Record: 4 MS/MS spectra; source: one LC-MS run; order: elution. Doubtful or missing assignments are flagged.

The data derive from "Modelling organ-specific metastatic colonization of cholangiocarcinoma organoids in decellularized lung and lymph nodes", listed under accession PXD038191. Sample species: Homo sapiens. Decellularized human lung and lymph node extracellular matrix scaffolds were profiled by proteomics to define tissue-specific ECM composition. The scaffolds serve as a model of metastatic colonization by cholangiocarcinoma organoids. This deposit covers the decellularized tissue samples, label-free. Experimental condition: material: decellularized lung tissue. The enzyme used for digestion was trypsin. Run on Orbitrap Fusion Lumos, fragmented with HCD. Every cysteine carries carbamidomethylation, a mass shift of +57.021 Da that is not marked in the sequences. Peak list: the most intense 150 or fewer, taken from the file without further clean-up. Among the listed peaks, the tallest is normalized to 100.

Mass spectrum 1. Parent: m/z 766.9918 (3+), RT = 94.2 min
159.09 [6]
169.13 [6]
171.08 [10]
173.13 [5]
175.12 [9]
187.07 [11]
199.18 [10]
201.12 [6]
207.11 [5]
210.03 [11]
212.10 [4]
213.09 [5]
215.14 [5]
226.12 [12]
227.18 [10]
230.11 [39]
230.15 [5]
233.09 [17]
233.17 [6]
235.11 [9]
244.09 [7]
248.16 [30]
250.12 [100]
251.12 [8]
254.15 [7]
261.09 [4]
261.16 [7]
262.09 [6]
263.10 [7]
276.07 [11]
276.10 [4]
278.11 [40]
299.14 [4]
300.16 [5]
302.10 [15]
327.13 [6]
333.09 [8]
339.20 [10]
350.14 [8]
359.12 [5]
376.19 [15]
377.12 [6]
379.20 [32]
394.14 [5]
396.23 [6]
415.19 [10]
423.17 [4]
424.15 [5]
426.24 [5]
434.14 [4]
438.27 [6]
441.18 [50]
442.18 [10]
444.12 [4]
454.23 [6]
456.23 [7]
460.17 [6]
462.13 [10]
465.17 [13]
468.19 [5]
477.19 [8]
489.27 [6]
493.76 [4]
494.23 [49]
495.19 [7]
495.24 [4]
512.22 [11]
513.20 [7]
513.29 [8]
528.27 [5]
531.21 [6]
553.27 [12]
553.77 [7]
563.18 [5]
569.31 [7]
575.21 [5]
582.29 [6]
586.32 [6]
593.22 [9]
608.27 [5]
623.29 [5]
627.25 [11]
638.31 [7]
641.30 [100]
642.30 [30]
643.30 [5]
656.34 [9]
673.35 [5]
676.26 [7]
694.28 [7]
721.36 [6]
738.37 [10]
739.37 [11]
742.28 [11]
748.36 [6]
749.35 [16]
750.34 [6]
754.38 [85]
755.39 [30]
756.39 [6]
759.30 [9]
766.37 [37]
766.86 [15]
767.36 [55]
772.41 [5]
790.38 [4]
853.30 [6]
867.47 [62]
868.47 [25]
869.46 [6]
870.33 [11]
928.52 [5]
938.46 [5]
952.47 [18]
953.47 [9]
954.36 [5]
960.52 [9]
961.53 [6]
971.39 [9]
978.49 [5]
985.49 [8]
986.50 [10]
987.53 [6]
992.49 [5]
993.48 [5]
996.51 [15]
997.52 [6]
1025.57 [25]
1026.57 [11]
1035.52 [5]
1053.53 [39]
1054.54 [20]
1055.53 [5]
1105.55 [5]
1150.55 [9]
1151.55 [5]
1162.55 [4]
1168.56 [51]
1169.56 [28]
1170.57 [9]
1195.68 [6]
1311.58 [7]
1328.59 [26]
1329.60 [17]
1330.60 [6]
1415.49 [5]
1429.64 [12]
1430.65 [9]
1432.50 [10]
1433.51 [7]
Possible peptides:
* NYYADN(+0.98)QTCDGELLFN(+0.98)MTK	0.95
Modifications: deamidation on N6 and deamidation on N16 | Error: +3.4 ppm | Organism: Homo sapiens
Ions assigned: 187.07 is internal AD | 199.18 is internal LL-CO | 207.11 is internal YA-CO | 212.10 is internal QT-H2O | 227.18 is internal LL | 230.11 is internal QT | 230.15 is y2-H2O | 233.17 is internal LF-CO | 235.11 is internal YA | 244.09 is internal N(+0.98)Q | 248.16 is y2 | 250.12 is a2 | 251.12 is a2 M+1 | 261.09 is b2-NH3 | 261.16 is internal LF | 262.09 is internal TC | 263.10 is internal FN(+0.98) | 276.07 is internal CD | 278.11 is b2 | 299.14 is internal YY-CO | 300.16 is internal GEL | 302.10 is internal ADN(+0.98) | 327.13 is internal YY | 333.09 is internal CDG | 350.14 is internal YAD | 359.12 is internal DN(+0.98)Q | 376.19 is internal LFN(+0.98) | 377.12 is internal TCD | 379.20 is y3 | 415.19 is internal DGEL | 423.17 is b3-H2O | 424.15 is b3-NH3 | 434.14 is internal TCDG | 441.18 is b3 | 442.18 is b3 M+1 | 460.17 is internal DN(+0.98)QT | 462.13 is internal CDGE | 465.17 is internal YADN(+0.98) | 489.27 is internal LLFN(+0.98) | 494.23 is y4 | 495.19 is b4-NH3 | 495.24 is y4 M+1 | 512.22 is b4 | 513.20 is internal YYAD | 623.29 is y5-H2O | 627.25 is b5 | 641.30 is y5 | 642.30 is y5 M+1 | 643.30 is y5 M+2 | 742.28 is b6 | 754.38 is y6 | 755.39 is y6 M+1 | 756.39 is y6 M+2 | 853.30 is b7-NH3 | 867.47 is y7 | 868.47 is y7 M+1 | 870.33 is b7 | 954.36 is b8-NH3 | 971.39 is b8 | 978.49 is y8-H2O | 996.51 is y8 | 997.52 is y8 M+1 | 1035.52 is y9-H2O | 1053.53 is y9 | 1054.54 is y9 M+1 | 1055.53 is y9 M+2 | 1150.55 is y10-H2O | 1151.55 is y10-H2O M+1 | 1168.56 is y10 | 1169.56 is y10 M+1 | 1170.57 is y10 M+2 | 1311.58 is y11-NH3 | 1328.59 is y11 | 1329.60 is y11 M+1 | 1330.60 is y11 M+2 | 1429.64 is y12 | 1430.65 is y12 M+1 | 1432.50 is b12 | 1433.51 is b12 M+1

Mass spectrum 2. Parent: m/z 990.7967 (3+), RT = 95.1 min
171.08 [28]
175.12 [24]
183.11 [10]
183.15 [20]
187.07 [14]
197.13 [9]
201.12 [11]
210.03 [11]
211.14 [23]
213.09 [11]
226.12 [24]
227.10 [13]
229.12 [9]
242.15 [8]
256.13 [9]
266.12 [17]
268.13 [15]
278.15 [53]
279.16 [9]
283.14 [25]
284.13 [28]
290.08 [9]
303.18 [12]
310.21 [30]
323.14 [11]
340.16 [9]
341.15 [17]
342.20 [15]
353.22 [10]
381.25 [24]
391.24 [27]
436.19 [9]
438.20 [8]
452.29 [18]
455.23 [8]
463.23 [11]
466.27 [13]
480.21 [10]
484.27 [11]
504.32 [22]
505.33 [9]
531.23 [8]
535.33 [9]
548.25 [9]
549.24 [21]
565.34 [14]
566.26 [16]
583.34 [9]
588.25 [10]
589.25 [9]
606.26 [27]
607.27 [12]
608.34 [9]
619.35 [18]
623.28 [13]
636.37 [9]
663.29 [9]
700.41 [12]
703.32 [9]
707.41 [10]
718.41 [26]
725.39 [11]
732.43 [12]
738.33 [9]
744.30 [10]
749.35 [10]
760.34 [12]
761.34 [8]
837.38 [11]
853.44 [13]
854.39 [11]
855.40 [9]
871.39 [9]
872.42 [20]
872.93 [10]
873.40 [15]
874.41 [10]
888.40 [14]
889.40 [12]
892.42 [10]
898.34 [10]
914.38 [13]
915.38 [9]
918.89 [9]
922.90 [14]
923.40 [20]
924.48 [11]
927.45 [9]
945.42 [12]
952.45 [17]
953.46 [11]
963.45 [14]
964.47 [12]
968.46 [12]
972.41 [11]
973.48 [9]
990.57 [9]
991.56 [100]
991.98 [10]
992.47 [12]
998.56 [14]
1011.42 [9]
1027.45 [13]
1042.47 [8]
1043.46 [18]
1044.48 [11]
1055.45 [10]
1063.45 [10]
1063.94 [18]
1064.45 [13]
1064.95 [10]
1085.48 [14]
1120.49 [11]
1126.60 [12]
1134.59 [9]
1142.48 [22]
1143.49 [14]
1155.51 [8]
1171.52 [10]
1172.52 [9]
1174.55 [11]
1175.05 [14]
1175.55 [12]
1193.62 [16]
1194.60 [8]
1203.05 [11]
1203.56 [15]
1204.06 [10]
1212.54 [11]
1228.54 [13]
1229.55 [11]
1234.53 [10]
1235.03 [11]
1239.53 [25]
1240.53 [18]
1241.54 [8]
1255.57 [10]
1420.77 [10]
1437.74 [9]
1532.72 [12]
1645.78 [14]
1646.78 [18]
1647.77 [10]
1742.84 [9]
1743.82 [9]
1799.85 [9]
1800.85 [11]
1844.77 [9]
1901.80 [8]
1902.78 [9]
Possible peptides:
* GPEGPQGP(+15.99)P(+15.99)GHQGPP(+15.99)GPDECEILDIIMK	0.65
Ions assigned: 256.13 is a3 | 266.12 is b3-H2O | 268.13 is internal GPP(+15.99) | 278.15 is y2 | 279.16 is y2 M+1 | 283.14 is internal GPQ | 284.13 is b3 | 323.14 is b4-H2O | 340.16 is internal GPQG | 341.15 is b4 | 342.20 is internal ILD | 391.24 is y3 | 438.20 is b5 | 480.21 is internal PP(+15.99)GPD | 504.32 is y4 | 505.33 is y4 M+1 | 548.25 is b6-H2O | 549.24 is b6-NH3 | 566.26 is b6 | 606.26 is b13-NH3++ | 619.35 is y5 | 623.28 is b7 | 663.29 is b14++ | 732.43 is y6 | 854.39 is b18++ | 888.40 is b10-H2O | 889.40 is b10-H2O M+1 | 918.89 is b19++ | 964.47 is y17++ | 1043.46 is b11 | 1063.45 is b21++ | 1063.94 is b21++ M+1 | 1064.45 is b21++ M+2 | 1064.95 is b21++ M+3 | 1134.59 is y9 | 1171.52 is b12 | 1172.52 is b12 M+1 | 1174.55 is y21++ | 1175.05 is y21++ M+1 | 1175.55 is y21++ M+2 | 1203.05 is y22++ | 1203.56 is y22++ M+1 | 1204.06 is y22++ M+2 | 1228.54 is b13 | 1229.55 is b13 M+1 | 1532.72 is y13 | 1645.78 is y14 | 1646.78 is y14 M+1 | 1647.77 is y14 M+2 | 1742.84 is y15 | 1799.85 is y16 | 1800.85 is y16 M+1

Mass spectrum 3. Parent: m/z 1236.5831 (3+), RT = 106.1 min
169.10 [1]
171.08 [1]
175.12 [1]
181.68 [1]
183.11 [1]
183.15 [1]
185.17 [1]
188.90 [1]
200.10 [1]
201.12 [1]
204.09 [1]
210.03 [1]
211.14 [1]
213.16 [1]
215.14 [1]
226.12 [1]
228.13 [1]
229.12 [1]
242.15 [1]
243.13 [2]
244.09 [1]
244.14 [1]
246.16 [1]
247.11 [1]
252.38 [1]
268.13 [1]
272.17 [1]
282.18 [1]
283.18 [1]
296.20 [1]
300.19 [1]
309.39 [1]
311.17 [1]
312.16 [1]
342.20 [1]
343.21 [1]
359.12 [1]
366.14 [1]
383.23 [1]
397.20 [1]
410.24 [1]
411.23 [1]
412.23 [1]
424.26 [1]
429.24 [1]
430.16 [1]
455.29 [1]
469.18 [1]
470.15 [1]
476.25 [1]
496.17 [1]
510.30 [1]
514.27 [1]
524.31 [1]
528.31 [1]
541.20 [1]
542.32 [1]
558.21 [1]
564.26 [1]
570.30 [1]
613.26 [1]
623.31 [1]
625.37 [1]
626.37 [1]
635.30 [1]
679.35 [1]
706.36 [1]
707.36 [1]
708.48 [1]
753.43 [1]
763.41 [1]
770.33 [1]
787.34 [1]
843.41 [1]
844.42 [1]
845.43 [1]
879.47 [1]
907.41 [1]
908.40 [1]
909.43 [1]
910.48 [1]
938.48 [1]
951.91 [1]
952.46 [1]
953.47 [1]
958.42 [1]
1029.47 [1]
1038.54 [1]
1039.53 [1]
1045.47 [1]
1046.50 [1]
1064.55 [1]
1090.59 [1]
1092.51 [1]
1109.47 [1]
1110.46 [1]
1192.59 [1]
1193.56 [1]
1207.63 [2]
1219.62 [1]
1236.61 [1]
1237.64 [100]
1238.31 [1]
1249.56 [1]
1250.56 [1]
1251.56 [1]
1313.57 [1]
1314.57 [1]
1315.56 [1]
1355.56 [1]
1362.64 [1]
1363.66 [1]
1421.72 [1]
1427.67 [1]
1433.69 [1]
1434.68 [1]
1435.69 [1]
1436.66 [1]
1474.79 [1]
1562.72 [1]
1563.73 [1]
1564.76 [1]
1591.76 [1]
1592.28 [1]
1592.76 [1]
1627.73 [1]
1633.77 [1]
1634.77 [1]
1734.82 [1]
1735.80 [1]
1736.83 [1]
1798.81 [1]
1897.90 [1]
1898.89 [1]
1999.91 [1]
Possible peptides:
* LEVISVLQNDQAMGGSTYTAEALGFSDHM(+15.99)FTEAR via the M+3 peak	0.50
* LEVISVLQN(+0.98)DQAMGGSTYTAEALGFSDHM(+15.99)FTEAR via the M+2 peak	0.20
* LEVISVLQNDQ(+0.98)AMGGSTYTAEALGFSDHM(+15.99)FTEAR via the M+2 peak	0.10
* LEVISVLQ(+0.98)NDQAMGGSTYTAEALGFSDHM(+15.99)FTEAR via the M+2 peak	0.05
A deamidated peptide is hard to tell from a heavier isotope of the unmodified one.
Organism: Homo sapiens
Ions assigned for the first candidate: 175.12 is y1 | 215.14 is a2 | 242.15 is internal ALG | 243.13 is b2 | 244.14 is b2 M+1 | 246.16 is y2 | 282.18 is internal VIS-H2O | 283.18 is internal VIS-H2O M+1 | 300.19 is internal VIS | 312.16 is y5++ | 342.20 is b3 | 343.21 is b3 M+1 | 429.24 is internal EVIS | 455.29 is b4 | 476.25 is y4 | 524.31 is b5-H2O | 542.32 is b5 | 623.31 is y5 | 706.36 is y6-CH4SO | 707.36 is y6-CH4SO M+1 | 843.41 is y7-CH4SO | 844.42 is y7-CH4SO M+1 | 907.41 is y7 | 1045.47 is y9-CH4SO | 1109.47 is y9 | 1110.46 is y9 M+1 | 1249.56 is y11-CH4SO | 1250.56 is y11-CH4SO M+1 | 1251.56 is y11-CH4SO M+2 | 1313.57 is y11 | 1314.57 is y11 M+1 | 1315.56 is y11 M+2 | 1362.64 is y12-CH4SO | 1363.66 is y12-CH4SO M+1 | 1433.69 is y13-CH4SO | 1434.68 is y13-CH4SO M+1 | 1435.69 is y13-CH4SO M+2 | 1562.72 is y14-CH4SO | 1563.73 is y14-CH4SO M+1 | 1633.77 is y15-CH4SO | 1634.77 is y15-CH4SO M+1 | 1734.82 is y16-CH4SO | 1798.81 is y16

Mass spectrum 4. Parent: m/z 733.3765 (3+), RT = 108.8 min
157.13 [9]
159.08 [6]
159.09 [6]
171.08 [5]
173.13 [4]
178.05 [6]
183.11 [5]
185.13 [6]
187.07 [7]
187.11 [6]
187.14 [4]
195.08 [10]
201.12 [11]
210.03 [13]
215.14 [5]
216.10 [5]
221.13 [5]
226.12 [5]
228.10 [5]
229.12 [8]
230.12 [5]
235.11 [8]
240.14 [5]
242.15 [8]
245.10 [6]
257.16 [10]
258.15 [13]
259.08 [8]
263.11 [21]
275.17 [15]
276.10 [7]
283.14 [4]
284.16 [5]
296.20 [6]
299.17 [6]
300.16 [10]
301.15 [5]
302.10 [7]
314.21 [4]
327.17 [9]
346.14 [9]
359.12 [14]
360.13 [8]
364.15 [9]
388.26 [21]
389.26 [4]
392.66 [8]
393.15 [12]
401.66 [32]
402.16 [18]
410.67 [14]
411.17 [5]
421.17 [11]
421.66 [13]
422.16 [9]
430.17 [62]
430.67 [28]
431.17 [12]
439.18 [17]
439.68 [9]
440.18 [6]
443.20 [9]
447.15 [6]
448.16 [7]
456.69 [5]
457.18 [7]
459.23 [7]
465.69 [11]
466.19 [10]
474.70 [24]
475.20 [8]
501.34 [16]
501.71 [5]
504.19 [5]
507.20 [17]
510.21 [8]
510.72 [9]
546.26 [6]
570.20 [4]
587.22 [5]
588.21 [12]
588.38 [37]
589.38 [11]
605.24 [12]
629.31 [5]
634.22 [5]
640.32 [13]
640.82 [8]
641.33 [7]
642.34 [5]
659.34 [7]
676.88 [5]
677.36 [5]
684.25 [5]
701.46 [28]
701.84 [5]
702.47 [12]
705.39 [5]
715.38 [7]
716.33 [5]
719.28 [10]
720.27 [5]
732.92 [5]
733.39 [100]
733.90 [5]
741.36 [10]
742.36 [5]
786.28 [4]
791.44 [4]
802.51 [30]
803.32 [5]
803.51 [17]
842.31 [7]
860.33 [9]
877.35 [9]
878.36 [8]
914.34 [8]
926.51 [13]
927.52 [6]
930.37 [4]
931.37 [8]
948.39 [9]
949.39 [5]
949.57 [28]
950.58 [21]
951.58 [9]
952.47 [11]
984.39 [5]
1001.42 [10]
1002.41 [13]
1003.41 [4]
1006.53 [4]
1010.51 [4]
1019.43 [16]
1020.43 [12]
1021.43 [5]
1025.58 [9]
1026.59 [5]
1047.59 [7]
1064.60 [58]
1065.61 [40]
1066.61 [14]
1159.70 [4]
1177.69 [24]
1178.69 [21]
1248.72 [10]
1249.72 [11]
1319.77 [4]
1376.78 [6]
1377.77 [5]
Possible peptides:
* QM(+15.99)GGNTNTGAALN(+0.98)FTLSLLQK via the M+2 peak	0.90
Modifications: oxidation on M2 and deamidation on N13 | Organism: Homo sapiens
Ions assigned: 230.12 is internal TGA | 257.16 is y2-H2O | 258.15 is y2-NH3 | 259.08 is b2-NH3 | 275.17 is y2 | 276.10 is b2 | 296.20 is internal LSL-H2O | 300.16 is internal ALN(+0.98) | 301.15 is internal TGAA | 314.21 is internal LSL | 346.14 is internal N(+0.98)FT-H2O | 364.15 is internal N(+0.98)FT | 388.26 is y3 | 389.26 is y3 M+1 | 501.34 is y4 | 504.19 is b5 | 587.22 is b6-H2O | 588.21 is b6-NH3 | 588.38 is y5 | 589.38 is y5 M+1 | 605.24 is b6 | 701.46 is y6 | 702.47 is y6 M+1 | 719.28 is b7 | 802.51 is y7 | 803.51 is y7 M+1 | 860.33 is b9-NH3 | 877.35 is b9 | 878.36 is b9 M+1 | 930.37 is b10-H2O | 931.37 is b10-NH3 | 948.39 is b10 | 949.39 is b10 M+1 | 949.57 is y8 | 950.58 is y8 M+1 | 951.58 is y8 M+2 | 1001.42 is b11-H2O | 1002.41 is b11-H2O M+1 | 1003.41 is b11-H2O M+2 | 1019.43 is b11 | 1020.43 is b11 M+1 | 1021.43 is b11 M+2 | 1047.59 is y9-NH3 | 1064.60 is y9 | 1065.61 is y9 M+1 | 1066.61 is y9 M+2 | 1177.69 is y10 | 1178.69 is y10 M+1 | 1248.72 is y11 | 1249.72 is y11 M+1 | 1319.77 is y12 | 1376.78 is y13 | 1377.77 is y13 M+1